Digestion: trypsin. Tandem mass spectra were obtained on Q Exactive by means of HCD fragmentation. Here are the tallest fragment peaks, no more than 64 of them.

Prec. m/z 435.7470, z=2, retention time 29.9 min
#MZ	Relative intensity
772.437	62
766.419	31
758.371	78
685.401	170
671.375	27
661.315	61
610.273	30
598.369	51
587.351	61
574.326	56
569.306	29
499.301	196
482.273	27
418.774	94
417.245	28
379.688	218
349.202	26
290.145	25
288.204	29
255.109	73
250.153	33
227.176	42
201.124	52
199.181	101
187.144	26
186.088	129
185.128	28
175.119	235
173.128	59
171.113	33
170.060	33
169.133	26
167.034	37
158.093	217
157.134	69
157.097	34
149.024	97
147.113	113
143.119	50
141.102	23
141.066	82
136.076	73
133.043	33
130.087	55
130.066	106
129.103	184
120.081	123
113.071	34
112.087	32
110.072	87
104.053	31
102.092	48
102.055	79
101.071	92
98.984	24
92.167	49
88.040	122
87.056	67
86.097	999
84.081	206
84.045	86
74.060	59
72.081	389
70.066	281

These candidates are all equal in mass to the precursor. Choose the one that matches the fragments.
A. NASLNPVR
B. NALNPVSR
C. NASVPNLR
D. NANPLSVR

Option C. Series b and y, matched ions: 4 for A, 3 for B, 7 for C and 3 for D.

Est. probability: 99%
Fragment annotation:
- 86.097: imm. L/I
- 72.081: imm. V
- 70.066: imm. P
- 175.119: y1
- 158.093: a2
- 499.301: y4
- 685.401: y6
- 186.088: b2
- 255.109: b3-18
- 87.056: a1
- 598.369: y5
- 250.153: y4^2
- 112.087: imm. R-17
- 288.204: y2
- 482.273: y4-17